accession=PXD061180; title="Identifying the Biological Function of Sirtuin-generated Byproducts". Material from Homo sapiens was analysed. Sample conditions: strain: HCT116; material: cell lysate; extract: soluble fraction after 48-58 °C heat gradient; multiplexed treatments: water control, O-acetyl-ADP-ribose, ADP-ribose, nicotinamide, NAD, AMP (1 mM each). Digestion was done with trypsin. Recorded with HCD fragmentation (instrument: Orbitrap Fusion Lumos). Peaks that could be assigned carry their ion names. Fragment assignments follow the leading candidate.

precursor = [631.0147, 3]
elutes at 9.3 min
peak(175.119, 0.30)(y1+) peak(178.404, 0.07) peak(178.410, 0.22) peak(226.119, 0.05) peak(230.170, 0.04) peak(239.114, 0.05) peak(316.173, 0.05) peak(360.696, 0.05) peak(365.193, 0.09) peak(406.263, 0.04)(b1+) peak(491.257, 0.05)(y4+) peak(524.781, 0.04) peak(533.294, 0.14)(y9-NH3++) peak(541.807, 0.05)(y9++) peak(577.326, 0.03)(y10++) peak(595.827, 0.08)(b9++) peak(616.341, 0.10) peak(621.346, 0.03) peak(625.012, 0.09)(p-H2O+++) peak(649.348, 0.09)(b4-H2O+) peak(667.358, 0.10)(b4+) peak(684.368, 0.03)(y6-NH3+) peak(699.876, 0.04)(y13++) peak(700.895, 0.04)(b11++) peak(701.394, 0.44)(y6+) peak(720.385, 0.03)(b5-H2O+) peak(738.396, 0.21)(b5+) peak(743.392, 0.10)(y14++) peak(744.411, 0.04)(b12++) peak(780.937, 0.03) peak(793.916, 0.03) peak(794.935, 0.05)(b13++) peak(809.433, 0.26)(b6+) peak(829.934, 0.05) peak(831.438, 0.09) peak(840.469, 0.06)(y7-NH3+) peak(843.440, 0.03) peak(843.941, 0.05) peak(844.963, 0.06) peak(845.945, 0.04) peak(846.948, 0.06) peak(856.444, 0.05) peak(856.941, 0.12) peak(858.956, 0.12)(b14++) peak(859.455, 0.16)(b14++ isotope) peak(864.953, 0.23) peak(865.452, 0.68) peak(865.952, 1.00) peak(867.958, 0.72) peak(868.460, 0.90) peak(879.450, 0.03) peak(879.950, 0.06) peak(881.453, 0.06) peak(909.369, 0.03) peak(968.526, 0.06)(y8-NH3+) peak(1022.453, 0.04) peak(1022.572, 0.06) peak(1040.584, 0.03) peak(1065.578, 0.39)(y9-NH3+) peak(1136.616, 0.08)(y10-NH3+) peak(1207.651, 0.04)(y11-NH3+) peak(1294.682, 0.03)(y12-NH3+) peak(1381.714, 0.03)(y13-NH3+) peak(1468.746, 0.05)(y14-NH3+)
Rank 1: (tmtpro)-TSSSAAPQRPISTQR 0.99
Chemical formula: C72[13C]7H136N24[15N]2O27
Calculated monoisotopic mass: 1890.0244 Da
Error: -1.1 ppm
Backbone bonds with an ion: 10 of 14
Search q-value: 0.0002
Specificity: one end was not made by the enzyme
Order not shown by the fragments: P7-R9, P10-I11